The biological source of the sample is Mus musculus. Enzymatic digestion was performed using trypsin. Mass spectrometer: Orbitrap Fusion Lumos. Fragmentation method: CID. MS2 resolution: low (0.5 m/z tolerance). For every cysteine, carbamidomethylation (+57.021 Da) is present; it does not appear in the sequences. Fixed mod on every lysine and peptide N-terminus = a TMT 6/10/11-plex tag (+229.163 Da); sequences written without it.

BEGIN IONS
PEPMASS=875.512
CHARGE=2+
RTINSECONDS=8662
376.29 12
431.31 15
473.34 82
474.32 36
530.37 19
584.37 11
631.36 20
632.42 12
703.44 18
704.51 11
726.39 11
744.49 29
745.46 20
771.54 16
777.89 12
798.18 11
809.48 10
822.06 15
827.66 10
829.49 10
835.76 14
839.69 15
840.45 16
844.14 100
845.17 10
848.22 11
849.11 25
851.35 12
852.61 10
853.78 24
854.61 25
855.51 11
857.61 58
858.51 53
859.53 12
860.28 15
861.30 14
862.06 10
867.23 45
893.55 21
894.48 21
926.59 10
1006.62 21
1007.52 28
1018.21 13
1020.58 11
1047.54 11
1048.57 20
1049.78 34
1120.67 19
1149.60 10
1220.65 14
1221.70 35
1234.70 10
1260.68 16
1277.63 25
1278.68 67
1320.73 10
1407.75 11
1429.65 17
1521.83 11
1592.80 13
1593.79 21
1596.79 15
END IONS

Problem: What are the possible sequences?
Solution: NSVTLIW[Trp->Kynurenin]TEPK [0.90]

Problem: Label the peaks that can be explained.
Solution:
m/z 376.29: y1+
m/z 431.31: b2+
m/z 473.34: y2+
m/z 474.32: y2+ isotope
m/z 530.37: b3+
m/z 584.37: y3-H2O+
m/z 631.36: b4+
m/z 703.44: y4+
m/z 726.39: b5-H2O+
m/z 744.49: b5+
m/z 840.45: b6-NH3+
m/z 857.61: b6+
m/z 893.55: y5+
m/z 1006.62: y6+
m/z 1047.54: b7+
m/z 1120.67: a8+
m/z 1220.65: y8+
m/z 1260.68: b9-NH3+
m/z 1277.63: b9+

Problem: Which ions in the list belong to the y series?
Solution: y1, y2, y4, y5, y6 and y8.

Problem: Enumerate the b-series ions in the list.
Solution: b2, b3, b4, b5, b6, b7 and b9.

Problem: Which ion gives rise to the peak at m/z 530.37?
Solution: Peak m/z 530.37 -> b3+: the first 3 residues (NSV), charge 1+.

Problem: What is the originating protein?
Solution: Titin (Ttn, A2ASS6), residues 22077 to 22087.